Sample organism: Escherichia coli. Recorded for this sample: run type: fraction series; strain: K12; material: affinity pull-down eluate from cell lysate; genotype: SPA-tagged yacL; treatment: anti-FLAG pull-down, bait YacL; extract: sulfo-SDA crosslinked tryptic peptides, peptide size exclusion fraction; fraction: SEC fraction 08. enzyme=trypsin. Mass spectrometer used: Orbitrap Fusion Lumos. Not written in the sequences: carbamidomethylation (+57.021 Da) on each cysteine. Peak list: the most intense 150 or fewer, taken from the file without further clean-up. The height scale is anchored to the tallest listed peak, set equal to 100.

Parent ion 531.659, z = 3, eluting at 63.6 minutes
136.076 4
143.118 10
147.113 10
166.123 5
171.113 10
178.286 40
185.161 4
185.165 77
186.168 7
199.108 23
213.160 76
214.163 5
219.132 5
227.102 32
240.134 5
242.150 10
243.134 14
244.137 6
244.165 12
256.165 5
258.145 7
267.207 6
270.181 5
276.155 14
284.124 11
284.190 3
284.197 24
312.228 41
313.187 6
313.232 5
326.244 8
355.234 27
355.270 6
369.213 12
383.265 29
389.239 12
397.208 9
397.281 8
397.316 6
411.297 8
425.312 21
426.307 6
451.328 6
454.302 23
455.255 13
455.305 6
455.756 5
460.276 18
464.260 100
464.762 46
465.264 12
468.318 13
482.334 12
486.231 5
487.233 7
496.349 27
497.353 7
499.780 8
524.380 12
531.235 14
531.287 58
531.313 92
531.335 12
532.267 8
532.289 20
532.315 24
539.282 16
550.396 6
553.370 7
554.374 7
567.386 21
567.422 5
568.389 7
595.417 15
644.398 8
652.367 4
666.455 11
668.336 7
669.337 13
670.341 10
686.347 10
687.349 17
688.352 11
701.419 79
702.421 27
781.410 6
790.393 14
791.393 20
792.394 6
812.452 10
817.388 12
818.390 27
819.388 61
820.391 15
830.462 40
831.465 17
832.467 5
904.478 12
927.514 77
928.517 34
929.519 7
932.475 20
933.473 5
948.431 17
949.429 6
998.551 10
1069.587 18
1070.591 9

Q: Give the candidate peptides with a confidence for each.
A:
- VLVLVAAPEGIAALEK (99%)

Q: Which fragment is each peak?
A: y1 at 147.113, y2 at 276.155, y3 at 389.239, y4 at 460.276, y6 at 644.398, y7 at 701.419, y8 at 830.462, y9 at 927.514, y9++ at 464.260, y10 at 998.551, y10++ at 499.780, y11 at 1069.587, b2 at 213.160, b3 at 312.228, b4 at 425.312, b5 at 524.380, b6 at 595.417, b7 at 666.455, y2-H2O at 258.145, y8-H2O at 812.452, y9-H2O++ at 455.255, a2 at 185.165, a4 at 397.316, a6 at 567.422, VA-CO internal at 143.118, VA internal at 171.113, PE-CO internal at 199.108, PE internal at 227.102, AAP internal at 240.134, VAA internal at 242.150, LE internal at 243.134, IAA internal at 256.165, PEG internal at 284.124, LVA internal at 284.197, GIAA internal at 313.187, LVL internal at 326.244, LVAA internal at 355.234, VLVA internal at 383.265, PEGI internal at 397.208, PEGIAA internal at 539.282, a2 M+1 at 186.168, b2 M+1 at 214.163, b3 M+1 at 313.232, y9-H2O++ M+1 at 455.756, y9++ M+1 at 464.762, y9++ M+2 at 465.264, y7 M+1 at 702.421, y8 M+1 at 831.465, y8 M+2 at 832.467, y9 M+1 at 928.517, y9 M+2 at 929.519, y11 M+1 at 1070.591

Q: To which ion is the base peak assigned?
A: That's y9++ at m/z 464.260, in other words the last 9 residues (PEGIAALEK), charge 2+.